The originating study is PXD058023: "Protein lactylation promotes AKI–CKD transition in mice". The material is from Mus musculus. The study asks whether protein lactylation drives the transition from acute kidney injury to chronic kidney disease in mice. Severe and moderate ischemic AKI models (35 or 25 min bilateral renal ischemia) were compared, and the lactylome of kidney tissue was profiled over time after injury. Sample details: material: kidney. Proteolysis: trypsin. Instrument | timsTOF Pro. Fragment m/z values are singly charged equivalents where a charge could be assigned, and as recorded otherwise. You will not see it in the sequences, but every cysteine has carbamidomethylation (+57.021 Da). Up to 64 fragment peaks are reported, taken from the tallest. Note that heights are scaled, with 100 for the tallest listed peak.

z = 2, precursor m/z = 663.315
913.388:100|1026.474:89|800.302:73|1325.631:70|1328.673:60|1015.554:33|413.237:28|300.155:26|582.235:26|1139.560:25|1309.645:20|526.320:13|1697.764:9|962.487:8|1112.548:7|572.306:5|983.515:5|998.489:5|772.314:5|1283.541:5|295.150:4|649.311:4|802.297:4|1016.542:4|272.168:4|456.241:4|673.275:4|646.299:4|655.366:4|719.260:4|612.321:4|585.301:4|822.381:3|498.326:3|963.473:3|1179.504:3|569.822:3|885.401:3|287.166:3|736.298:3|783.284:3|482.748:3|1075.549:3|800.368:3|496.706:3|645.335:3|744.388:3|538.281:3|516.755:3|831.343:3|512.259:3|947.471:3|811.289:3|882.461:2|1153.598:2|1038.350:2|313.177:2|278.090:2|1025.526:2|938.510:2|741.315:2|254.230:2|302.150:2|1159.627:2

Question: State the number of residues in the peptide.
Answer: It contains 10 residues.

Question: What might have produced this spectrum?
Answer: DALLLW[+31.9898]CQM[+15.9949]K 0.90

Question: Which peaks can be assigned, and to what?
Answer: b3 at 300.155 | b4 at 413.237 | a5 at 498.326 | b5 at 526.320 | y4 at 582.235 | b6 at 744.388 | y5-17 at 783.284 | y5 at 800.302 | y6 at 913.388 | y7 at 1026.474 | y8-64 at 1075.549 | y8 at 1139.560 | b9 at 1179.504

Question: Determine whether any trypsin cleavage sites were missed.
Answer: No site was missed.

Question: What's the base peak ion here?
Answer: At m/z 913.388 the ion is y6, which denotes the last 6 residues (LWCQMK), charge 1+.